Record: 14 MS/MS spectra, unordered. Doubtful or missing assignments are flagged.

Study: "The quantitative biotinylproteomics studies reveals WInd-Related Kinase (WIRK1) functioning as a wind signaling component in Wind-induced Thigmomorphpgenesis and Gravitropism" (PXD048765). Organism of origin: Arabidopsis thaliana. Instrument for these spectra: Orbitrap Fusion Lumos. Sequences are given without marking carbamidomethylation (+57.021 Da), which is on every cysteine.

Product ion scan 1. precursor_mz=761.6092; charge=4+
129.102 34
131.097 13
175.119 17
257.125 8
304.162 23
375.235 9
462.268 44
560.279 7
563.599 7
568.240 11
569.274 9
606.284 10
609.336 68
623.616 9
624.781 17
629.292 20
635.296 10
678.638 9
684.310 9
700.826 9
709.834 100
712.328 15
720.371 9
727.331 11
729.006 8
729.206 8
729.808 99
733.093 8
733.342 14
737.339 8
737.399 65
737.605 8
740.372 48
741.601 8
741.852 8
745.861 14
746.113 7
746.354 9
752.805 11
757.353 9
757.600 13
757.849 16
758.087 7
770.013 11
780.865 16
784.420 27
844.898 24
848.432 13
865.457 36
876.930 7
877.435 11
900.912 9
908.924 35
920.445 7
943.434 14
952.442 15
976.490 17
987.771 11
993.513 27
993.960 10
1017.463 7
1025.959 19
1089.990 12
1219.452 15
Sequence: no confident match
Observed mass: 3042.408 Da

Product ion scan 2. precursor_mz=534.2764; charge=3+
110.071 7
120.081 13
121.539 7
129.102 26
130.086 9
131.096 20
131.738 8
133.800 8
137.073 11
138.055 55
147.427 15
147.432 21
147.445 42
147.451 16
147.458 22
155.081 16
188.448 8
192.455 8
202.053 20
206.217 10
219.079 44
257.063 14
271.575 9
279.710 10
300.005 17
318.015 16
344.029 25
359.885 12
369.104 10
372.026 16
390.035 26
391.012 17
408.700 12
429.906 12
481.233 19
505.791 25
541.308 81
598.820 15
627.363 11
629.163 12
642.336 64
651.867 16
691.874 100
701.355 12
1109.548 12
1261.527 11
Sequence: unidentified
Observed mass: 1599.807 Da

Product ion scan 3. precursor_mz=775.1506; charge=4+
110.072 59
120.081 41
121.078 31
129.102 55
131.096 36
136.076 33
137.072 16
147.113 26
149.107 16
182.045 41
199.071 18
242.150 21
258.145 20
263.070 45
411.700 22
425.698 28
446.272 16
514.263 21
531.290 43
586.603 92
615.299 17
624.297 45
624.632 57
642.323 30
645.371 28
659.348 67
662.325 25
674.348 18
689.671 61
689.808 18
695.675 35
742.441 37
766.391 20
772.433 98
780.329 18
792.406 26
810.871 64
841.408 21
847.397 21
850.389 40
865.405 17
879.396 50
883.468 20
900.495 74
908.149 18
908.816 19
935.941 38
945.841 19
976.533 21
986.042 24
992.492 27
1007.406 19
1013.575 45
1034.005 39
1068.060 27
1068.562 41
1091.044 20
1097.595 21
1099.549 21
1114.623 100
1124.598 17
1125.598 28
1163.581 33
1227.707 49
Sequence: DM[Oxidation]LSHLHIGDQDLEHLITLQLQQQQK, confident
Molecular formula: C133H217N39O44S
Precursor error: +2.3 ppm
Observed mass: 3096.573 Da
Stretches of unproven order: D1-M2, S4-H7, G9-D12, L13-E14
Peak assignments:
| m/z | ion |
|---|---|
| 110.072 | imm. H |
| 129.102 | y1-H2O |
| 147.113 | y1 |
| 199.071 | b2-CH4SO |
| 242.150 | int. LQ |
| 258.145 | y2-NH3 |
| 263.070 | b2 |
| 425.698 | b7²⁺ |
| 514.263 | y4-NH3 |
| 531.290 | y4 |
| 586.603 | b15³⁺ |
| 624.297 | b16³⁺ |
| 624.632 | b16³⁺ M+1 |
| 642.323 | y5-NH3 |
| 659.348 | y5 |
| 689.808 | b12²⁺ |
| 695.675 | b18³⁺ |
| 772.433 | y6 |
| 810.871 | b14²⁺ |
| 850.389 | b7 |
| 879.396 | b15²⁺ |
| 883.468 | y7-NH3 |
| 900.495 | y7 |
| 908.149 | y23³⁺ |
| 935.941 | b16²⁺ |
| 945.841 | y24³⁺ |
| 992.492 | b17²⁺ |
| 1013.575 | y8 |
| 1034.005 | b18-H2O²⁺ |
| 1068.060 | y18²⁺ |
| 1068.562 | y18²⁺ M+1 |
| 1091.044 | b19-NH3²⁺ |
| 1097.595 | y9-NH3 |
| 1099.549 | b19²⁺ |
| 1114.623 | y9 |
| 1124.598 | y19²⁺ |
| 1163.581 | b20²⁺ |
| 1227.707 | y10 |

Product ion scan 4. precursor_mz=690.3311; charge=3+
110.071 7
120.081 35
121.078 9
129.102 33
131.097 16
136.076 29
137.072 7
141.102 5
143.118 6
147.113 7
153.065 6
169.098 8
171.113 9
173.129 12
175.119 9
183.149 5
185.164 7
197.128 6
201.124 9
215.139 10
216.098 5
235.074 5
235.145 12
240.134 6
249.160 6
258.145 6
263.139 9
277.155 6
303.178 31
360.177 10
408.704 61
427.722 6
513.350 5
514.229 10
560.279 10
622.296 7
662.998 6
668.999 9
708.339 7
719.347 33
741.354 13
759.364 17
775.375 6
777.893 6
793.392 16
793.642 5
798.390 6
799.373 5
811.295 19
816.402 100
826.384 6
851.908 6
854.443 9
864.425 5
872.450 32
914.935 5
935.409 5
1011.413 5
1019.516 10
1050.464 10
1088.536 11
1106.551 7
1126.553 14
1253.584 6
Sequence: KVNDSQSLFSM[Oxidation]PPGFDQR, confident
Molecular formula: C89H137N25O30S
Precursor error: +1.5 ppm
Observed mass: 2067.971 Da
Stretches of unproven order: K1-S7, G14-F15
Peak assignments:
| m/z | ion |
|---|---|
| 120.081 | imm. F |
| 173.129 | int. SL-CO |
| 175.119 | y1 |
| 201.124 | int. SL |
| 216.098 | int. SQ |
| 235.074 | int. SM[Oxidation] |
| 303.178 | y2 |
| 360.177 | y6²⁺ |
| 408.704 | y7²⁺ |
| 427.722 | b8-H2O²⁺ |
| 514.229 | int. PPGFD |
| 622.296 | y5 |
| 668.999 | parent-CH4SO³⁺ |
| 719.347 | y6 |
| 741.354 | b7-H2O |
| 759.364 | b7 |
| 798.390 | y7-H2O |
| 799.373 | y7-NH3 |
| 816.402 | y7 |
| 826.384 | b15²⁺ |
| 854.443 | b8-H2O |
| 872.450 | b8 |
| 1019.516 | b9 |
| 1050.464 | y9 |
| 1088.536 | b10-H2O |
| 1106.551 | b10 |
| 1253.584 | b11 |

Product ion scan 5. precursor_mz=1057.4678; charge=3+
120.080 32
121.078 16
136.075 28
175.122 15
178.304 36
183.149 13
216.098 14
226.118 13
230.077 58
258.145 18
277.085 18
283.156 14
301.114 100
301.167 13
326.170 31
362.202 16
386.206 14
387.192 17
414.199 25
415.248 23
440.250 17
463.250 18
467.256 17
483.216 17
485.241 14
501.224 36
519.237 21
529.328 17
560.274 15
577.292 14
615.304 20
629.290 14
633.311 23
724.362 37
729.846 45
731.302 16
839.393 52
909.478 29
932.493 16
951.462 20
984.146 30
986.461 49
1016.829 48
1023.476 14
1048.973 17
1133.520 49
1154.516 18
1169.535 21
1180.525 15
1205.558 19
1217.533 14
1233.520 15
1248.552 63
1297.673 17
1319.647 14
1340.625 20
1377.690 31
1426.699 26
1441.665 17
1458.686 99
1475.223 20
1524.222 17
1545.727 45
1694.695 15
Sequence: DNALNTTETNFQM[Oxidation]ESPLDFFDFNTSQK, confident
Molecular formula: C137H200N34O51S
Precursor error: -0.2 ppm
Observed mass: 3169.382 Da
Stretches of unproven order: D1-N2, N5-T6, T7-N10, F11-E14, P16-L17, S25-K27
Peak assignments:
| m/z | ion |
|---|---|
| 120.080 | imm. F |
| 216.098 | int. NT |
| 230.077 | b2 |
| 258.145 | y2-NH3 |
| 277.085 | int. M[Oxidation]E |
| 301.114 | b3 |
| 326.170 | int. PLD |
| 362.202 | y3 |
| 386.206 | a4 |
| 414.199 | b4 |
| 463.250 | y4 |
| 560.274 | y5-NH3 |
| 577.292 | y5 |
| 629.290 | b6 |
| 724.362 | y6 |
| 729.846 | y12²⁺ |
| 839.393 | y7 |
| 986.461 | y8 |
| 1048.973 | y17²⁺ |
| 1133.520 | y9 |
| 1248.552 | y10 |
| 1441.665 | y12-NH3 |
| 1458.686 | y12 |
| 1545.727 | y13 |
| 1694.695 | b15-H2O |

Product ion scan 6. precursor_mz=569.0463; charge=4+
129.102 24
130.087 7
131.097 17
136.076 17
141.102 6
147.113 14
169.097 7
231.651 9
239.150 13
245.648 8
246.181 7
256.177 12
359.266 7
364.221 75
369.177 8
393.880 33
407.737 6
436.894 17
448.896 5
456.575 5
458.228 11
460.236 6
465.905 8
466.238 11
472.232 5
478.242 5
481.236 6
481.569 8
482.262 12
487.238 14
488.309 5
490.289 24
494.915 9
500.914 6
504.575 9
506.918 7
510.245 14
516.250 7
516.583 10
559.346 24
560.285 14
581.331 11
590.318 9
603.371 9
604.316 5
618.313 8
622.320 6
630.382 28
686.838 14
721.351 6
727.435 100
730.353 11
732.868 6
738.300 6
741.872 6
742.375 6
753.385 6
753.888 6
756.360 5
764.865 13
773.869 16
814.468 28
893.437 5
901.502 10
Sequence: VRPHLSKDYM[Oxidation]ESSPAAELVK, confident
Molecular formula: C99H161N27O32S
Precursor error: +1.7 ppm
Observed mass: 2272.156 Da
Stretches of unproven order: V1-R2, P3-H4, S6-M10
Peak assignments:
| m/z | ion |
|---|---|
| 129.102 | y1-H2O |
| 130.087 | y1-NH3 |
| 136.076 | imm. Y |
| 141.102 | int. PA-CO |
| 147.113 | y1 |
| 169.097 | int. PA |
| 239.150 | b2-NH3 |
| 245.648 | b4²⁺ |
| 246.181 | y2 |
| 256.177 | b2 |
| 359.266 | y3 |
| 364.221 | y7²⁺ |
| 369.177 | int. PAAE |
| 407.737 | y8²⁺ |
| 458.228 | b11³⁺ |
| 482.262 | int. PAAEL |
| 487.238 | b12³⁺ |
| 488.309 | y4 |
| 490.289 | b4 |
| 516.250 | b13³⁺ |
| 516.583 | b13³⁺ M+1 |
| 559.346 | y5 |
| 581.331 | int. PAAELV |
| 603.371 | b5 |
| 622.320 | b10²⁺ |
| 630.382 | y6 |
| 686.838 | b11²⁺ |
| 721.351 | b12-H2O²⁺ |
| 727.435 | y7 |
| 730.353 | b12²⁺ |
| 764.865 | b13-H2O²⁺ |
| 773.869 | b13²⁺ |
| 814.468 | y8 |
| 893.437 | b16²⁺ |
| 901.502 | y9 |

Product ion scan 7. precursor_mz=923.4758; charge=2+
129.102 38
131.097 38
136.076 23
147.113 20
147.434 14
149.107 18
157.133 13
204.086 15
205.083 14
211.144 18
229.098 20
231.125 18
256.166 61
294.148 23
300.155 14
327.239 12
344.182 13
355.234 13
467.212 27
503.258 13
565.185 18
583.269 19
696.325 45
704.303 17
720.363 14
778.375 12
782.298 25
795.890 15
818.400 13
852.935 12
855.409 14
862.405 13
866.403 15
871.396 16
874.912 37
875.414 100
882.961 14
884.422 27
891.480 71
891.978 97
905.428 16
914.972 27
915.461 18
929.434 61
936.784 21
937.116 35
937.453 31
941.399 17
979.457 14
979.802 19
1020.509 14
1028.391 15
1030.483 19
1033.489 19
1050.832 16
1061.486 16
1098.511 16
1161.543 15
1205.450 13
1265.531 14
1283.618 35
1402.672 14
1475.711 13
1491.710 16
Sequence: not identified
Observed mass: 1844.937 Da

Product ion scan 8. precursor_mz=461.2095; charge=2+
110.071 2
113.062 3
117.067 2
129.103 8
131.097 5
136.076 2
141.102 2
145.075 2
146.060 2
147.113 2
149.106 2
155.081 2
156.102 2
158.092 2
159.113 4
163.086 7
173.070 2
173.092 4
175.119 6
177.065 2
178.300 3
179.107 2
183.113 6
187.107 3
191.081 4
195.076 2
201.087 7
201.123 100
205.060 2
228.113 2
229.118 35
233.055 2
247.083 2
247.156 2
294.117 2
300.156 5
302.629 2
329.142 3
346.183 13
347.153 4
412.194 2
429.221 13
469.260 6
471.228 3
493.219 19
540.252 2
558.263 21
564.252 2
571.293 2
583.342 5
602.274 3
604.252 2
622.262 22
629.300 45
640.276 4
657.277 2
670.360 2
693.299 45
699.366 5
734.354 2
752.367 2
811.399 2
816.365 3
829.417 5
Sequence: DLAEM[Oxidation]GNR, confident
Molecular formula: C35H60N12O15S
Precursor error: +2.5 ppm
Observed mass: 920.404 Da
Stretches of unproven order: D1-L2, G6-N7
Peak assignments:
| m/z | ion |
|---|---|
| 158.092 | y1-NH3 |
| 173.092 | int. AE-CO |
| 175.119 | y1 |
| 201.087 | int. AE |
| 201.123 | a2 |
| 229.118 | b2 |
| 300.156 | b3 |
| 302.629 | y5-H2O²⁺ |
| 346.183 | y3 |
| 347.153 | y6²⁺ |
| 429.221 | y4-CH4SO |
| 493.219 | y4 |
| 558.263 | y5-CH4SO |
| 604.252 | y5-H2O |
| 622.262 | y5 |
| 629.300 | y6-CH4SO |
| 693.299 | y6 |

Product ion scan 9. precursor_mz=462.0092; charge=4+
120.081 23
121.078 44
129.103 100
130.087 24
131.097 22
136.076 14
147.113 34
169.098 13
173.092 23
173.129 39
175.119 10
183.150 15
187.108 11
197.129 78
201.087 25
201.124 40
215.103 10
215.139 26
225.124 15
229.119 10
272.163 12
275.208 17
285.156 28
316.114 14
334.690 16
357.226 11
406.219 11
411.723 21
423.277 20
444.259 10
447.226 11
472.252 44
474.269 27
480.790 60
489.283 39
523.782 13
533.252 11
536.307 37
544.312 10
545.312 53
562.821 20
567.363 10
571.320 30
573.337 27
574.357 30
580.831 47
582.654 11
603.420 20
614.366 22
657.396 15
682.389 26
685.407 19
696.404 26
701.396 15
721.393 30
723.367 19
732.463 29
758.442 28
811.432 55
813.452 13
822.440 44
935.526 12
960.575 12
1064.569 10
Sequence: VDTRVPIEITM[Oxidation]GELKK, confident
Molecular formula: C80H141N21O26S
Precursor error: -0.0 ppm
Observed mass: 1844.008 Da
Stretches of unproven order: T3-R4, G12-L14
Peak assignments:
| m/z | ion |
|---|---|
| 129.103 | y1-H2O |
| 130.087 | y1-NH3 |
| 147.113 | y1 |
| 187.108 | a2 |
| 215.103 | b2 |
| 275.208 | y2 |
| 334.690 | b6²⁺ |
| 357.226 | int. TRV |
| 411.723 | y7²⁺ |
| 444.259 | a4 |
| 472.252 | b4 |
| 523.782 | y9-H2O²⁺ |
| 544.312 | y14³⁺ |
| 562.821 | b10²⁺ |
| 571.320 | b5 |
| 574.357 | y5 |
| 582.654 | y15³⁺ |
| 657.396 | y6-CH4SO |
| 721.393 | y6 |
| 758.442 | y7-CH4SO |
| 822.440 | y7 |
| 935.526 | y8 |
| 1064.569 | y9 |

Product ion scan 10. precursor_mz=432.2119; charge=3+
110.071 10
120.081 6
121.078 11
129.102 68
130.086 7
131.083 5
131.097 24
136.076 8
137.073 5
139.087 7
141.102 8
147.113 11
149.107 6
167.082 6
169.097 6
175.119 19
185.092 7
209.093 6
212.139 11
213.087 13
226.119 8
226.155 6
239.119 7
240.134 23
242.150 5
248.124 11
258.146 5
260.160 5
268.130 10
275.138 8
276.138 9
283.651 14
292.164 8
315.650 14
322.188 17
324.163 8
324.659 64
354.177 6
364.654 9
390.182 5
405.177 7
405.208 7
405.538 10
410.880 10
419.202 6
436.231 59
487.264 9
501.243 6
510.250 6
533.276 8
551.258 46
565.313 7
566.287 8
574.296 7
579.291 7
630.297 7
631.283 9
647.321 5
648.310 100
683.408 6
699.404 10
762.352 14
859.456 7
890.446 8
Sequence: M[Oxidation]KEKNPDNFR, confident
Molecular formula: C54H87N17O18S
Precursor error: +0.2 ppm
Observed mass: 1293.614 Da
Stretches of unproven order: none
Peak assignments:
| m/z | ion |
|---|---|
| 120.081 | imm. F |
| 175.119 | y1 |
| 185.092 | int. PD-CO |
| 212.139 | b2-CH4SO |
| 213.087 | int. PD |
| 240.134 | int. KE-H2O |
| 258.146 | int. KE |
| 276.138 | b2 |
| 315.650 | b5-NH3²⁺ |
| 322.188 | y2 |
| 324.163 | b5²⁺ |
| 324.659 | y5²⁺ |
| 405.177 | b3 |
| 410.880 | parent-CH4SO³⁺ |
| 419.202 | y3-NH3 |
| 436.231 | y3 |
| 501.243 | y8-H2O²⁺ |
| 510.250 | y8²⁺ |
| 533.276 | b4 |
| 551.258 | y4 |
| 574.296 | y9²⁺ |
| 630.297 | b5-NH3 |
| 631.283 | y5-NH3 |
| 647.321 | b5 |
| 648.310 | y5 |
| 762.352 | y6 |
| 890.446 | y7 |

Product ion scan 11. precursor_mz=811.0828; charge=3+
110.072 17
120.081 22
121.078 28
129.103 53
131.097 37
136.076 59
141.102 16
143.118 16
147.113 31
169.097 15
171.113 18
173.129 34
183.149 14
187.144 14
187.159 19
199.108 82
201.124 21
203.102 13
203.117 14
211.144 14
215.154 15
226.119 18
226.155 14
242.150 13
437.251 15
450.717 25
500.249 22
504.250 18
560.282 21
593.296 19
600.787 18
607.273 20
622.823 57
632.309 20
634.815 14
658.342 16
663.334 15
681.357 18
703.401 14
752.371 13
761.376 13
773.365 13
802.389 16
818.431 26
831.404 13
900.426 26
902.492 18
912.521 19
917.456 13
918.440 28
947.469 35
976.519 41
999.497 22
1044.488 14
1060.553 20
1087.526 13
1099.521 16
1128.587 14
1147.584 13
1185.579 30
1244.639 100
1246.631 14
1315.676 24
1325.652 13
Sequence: ATM[Oxidation]ALQAQSVVAPSLEDTSTLGPK, confident
Molecular formula: C103H175N27O38S
Precursor error: -1.9 ppm
Observed mass: 2430.227 Da
Stretches of unproven order: A1-L5, A7-Q8, T18-P23
Peak assignments:
| m/z | ion |
|---|---|
| 129.103 | y1-H2O |
| 147.113 | y1 |
| 226.155 | y2-H2O |
| 504.250 | b5 |
| 622.823 | y12²⁺ |
| 632.309 | b6 |
| 658.342 | y13²⁺ |
| 703.401 | y7 |
| 818.431 | y8 |
| 831.404 | b8 |
| 900.426 | b9-H2O |
| 918.440 | b9 |
| 947.469 | y9 |
| 999.497 | b10-H2O |
| 1060.553 | y10 |
| 1147.584 | y11 |
| 1244.639 | y12 |
| 1315.676 | y13 |

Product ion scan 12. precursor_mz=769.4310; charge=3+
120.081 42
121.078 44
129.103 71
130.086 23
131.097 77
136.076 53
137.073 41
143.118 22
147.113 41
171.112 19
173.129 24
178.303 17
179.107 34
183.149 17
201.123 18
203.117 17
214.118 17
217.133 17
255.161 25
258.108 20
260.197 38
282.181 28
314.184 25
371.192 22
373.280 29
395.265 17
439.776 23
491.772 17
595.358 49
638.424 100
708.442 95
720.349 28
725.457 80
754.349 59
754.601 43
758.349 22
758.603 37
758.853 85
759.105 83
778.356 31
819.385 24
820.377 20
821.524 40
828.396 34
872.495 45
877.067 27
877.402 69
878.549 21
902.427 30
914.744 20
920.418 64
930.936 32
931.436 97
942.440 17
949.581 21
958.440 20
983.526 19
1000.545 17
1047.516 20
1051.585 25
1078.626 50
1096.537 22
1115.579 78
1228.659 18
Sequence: GGKAPIAILGAEIDQM[Oxidation]SPPALLK, confident
Molecular formula: C103H176N26O31S
Precursor error: -0.2 ppm
Observed mass: 2305.271 Da
Stretches of unproven order: G1-A4, P5-A7, P18-A20
Peak assignments:
| m/z | ion |
|---|---|
| 129.103 | y1-H2O |
| 130.086 | y1-NH3 |
| 147.113 | y1 |
| 258.108 | int. GAE |
| 260.197 | y2 |
| 282.181 | int. API |
| 314.184 | b4 |
| 371.192 | int. LGAE |
| 373.280 | y3 |
| 395.265 | int. PIAI |
| 439.776 | b10²⁺ |
| 491.772 | y9-H2O²⁺ |
| 595.358 | b7 |
| 638.424 | y6 |
| 708.442 | b8 |
| 725.457 | y7 |
| 821.524 | b9 |
| 872.495 | y8 |
| 878.549 | b10 |
| 949.581 | b11 |
| 983.526 | y9-NH3 |
| 1000.545 | y9 |
| 1051.585 | y10-CH4SO |
| 1078.626 | b12 |
| 1115.579 | y10 |
| 1228.659 | y11 |

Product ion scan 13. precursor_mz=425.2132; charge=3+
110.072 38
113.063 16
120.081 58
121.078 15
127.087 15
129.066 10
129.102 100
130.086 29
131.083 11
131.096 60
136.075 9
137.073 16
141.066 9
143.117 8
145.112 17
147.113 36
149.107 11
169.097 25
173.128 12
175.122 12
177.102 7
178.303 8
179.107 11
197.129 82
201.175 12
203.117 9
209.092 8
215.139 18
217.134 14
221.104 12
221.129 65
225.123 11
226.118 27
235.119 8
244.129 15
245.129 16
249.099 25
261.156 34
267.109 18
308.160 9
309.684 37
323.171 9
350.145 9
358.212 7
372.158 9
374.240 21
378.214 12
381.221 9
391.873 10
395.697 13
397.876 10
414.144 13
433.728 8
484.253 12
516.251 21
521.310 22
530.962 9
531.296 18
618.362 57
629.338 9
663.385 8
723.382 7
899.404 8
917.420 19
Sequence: ELM[Oxidation]EHPFLNK, confident
Molecular formula: C57H88N14O17S
Precursor error: +0.4 ppm
Observed mass: 1272.618 Da
Stretches of unproven order: E1-L2, M3-E4
Peak assignments:
| m/z | ion |
|---|---|
| 110.072 | imm. H |
| 120.081 | imm. F |
| 129.102 | y1-H2O |
| 130.086 | y1-NH3 |
| 131.083 | y2²⁺ |
| 147.113 | y1 |
| 215.139 | a2 |
| 225.123 | b2-H2O |
| 244.129 | y2-NH3 |
| 261.156 | y2 |
| 309.684 | y5²⁺ |
| 358.212 | int. PFL |
| 372.158 | b3-H2O |
| 374.240 | y3 |
| 378.214 | y6²⁺ |
| 414.144 | int. M[Oxidation]EH |
| 433.728 | y7-H2O²⁺ |
| 484.253 | y8-CH4SO²⁺ |
| 516.251 | y8²⁺ |
| 521.310 | y4 |
| 618.362 | y5 |

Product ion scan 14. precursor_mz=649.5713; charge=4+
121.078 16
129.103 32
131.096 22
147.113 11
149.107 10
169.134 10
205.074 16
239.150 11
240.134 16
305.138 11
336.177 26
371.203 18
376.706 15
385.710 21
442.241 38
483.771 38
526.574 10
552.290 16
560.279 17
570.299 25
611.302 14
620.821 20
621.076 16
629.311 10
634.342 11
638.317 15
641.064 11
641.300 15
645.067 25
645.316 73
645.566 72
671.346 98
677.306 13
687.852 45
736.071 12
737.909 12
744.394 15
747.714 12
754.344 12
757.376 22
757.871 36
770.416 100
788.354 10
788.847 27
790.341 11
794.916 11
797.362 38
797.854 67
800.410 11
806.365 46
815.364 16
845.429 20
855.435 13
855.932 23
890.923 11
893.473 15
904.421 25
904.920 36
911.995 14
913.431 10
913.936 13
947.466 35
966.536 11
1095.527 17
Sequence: not identified
Observed mass: 2594.256 Da